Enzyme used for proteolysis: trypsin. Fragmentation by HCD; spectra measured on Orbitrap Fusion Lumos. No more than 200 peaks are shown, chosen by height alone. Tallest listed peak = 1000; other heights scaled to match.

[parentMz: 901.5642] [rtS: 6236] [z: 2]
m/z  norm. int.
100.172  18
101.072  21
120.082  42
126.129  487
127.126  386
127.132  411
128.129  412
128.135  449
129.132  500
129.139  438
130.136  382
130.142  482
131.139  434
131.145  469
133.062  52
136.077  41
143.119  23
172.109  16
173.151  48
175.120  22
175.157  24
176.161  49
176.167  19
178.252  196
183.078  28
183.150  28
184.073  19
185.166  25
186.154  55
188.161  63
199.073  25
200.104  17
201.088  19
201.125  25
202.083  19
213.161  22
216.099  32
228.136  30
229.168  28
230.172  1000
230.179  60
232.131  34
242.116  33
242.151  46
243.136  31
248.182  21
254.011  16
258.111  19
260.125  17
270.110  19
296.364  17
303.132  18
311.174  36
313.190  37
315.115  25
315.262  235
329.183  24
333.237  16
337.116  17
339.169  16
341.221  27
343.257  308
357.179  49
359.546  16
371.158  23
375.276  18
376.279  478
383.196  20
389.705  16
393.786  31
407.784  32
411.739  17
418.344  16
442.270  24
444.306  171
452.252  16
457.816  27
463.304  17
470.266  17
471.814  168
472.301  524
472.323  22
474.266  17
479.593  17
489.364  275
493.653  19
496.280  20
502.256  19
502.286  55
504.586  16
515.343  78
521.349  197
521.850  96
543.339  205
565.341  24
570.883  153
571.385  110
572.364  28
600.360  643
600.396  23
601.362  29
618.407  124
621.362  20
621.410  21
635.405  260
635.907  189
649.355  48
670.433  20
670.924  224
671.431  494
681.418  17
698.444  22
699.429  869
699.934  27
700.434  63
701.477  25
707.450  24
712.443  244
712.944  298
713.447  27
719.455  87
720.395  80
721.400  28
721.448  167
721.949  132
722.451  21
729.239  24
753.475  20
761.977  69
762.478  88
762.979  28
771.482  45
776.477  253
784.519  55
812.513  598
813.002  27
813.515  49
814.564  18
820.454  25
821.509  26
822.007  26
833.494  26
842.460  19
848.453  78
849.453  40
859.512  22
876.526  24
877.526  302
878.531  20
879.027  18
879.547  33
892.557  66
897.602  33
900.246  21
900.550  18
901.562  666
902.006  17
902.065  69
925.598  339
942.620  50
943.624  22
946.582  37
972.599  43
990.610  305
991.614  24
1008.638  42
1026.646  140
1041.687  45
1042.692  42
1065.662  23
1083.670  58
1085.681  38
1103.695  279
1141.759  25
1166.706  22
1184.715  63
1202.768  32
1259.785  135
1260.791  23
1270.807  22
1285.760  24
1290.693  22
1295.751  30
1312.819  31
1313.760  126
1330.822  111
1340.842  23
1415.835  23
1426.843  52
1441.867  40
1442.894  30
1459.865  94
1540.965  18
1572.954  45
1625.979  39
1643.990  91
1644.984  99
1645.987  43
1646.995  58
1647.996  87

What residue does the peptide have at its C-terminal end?
It is lysine (K).

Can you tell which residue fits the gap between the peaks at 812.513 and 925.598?
Peak-to-peak difference 113.085; matches leucine or isoleucine (L/I), residue mass 113.084.

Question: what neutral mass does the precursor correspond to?
Take the m/z, subtract 1.00728, multiply what remains by 2, and you get 1801.114 Da.

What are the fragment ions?
reporter at 126.129, reporter at 127.126, reporter at 127.132, reporter at 128.129, reporter at 128.135, reporter at 129.132, reporter at 129.139, reporter at 130.136, reporter at 130.142, reporter at 131.139, reporter at 131.145, int(EA-H2O) at 183.078, int(VI-CO) at 185.166, int(EA) at 201.088, int(VI) at 213.161, int(AGV) at 228.136, cleaved tag at 230.172, int(TGT-H2O) at 242.116, int(EI) at 243.136, int(EAG) at 258.111, int(TGT) at 260.125, a_1 at 315.262, int(AGVI) at 341.221, b_1 at 343.257, int(EAGV) at 357.179, y_1 at 376.279, a_2 at 444.306, b_2 at 472.301, y_2 at 489.364, a_3 at 515.343, b_3 at 543.339, a_4 at 572.364, b_4 at 600.360, y_3-H2O at 600.396, b_4 iso1 at 601.362, y_3 at 618.407, a_5 at 671.431, b_5-H2O at 681.418, b_5 at 699.429, b_5 iso1 at 700.434, y_4 at 719.455, y_5 at 776.477, a_6 at 784.519, b_6 at 812.513, b_6 iso1 at 813.515, y_6-H2O at 859.512, y_6 at 877.526, y_6 iso1 at 878.531, precursor-H2O++ at 892.557, a_7 at 897.602, precursor++ at 901.562, precursor++ iso1 at 902.065, b_7 at 925.598, y_7-H2O at 972.599, y_7 at 990.610, y_7 iso1 at 991.614, b_8-H2O at 1008.638, b_8 at 1026.646, b_9-H2O at 1065.662, b_9 at 1083.670, y_8-H2O at 1085.681, y_8 at 1103.695, b_10-H2O at 1166.706, b_10 at 1184.715, y_9 at 1202.768, y_10 at 1259.785, y_10 iso1 at 1260.791, a_11 at 1285.760, b_11-H2O at 1295.751, y_11-H2O at 1312.819, b_11 at 1313.760, y_11 at 1330.822, b_12 at 1426.843, y_12-H2O at 1441.867, y_12 at 1459.865

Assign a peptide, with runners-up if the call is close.
[TMT6plex]-LEAGVILTGTEIK[TMT6plex]
Certainty: 99%
Close rivals: nothing close

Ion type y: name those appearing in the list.
y1, y2, y3, y4, y5, y6, y7, y8, y9, y10, y11 and y12.

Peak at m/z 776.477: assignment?
For m/z 776.477, the assignment is y_5: the last 5 residues (GTEIK), charge 1+.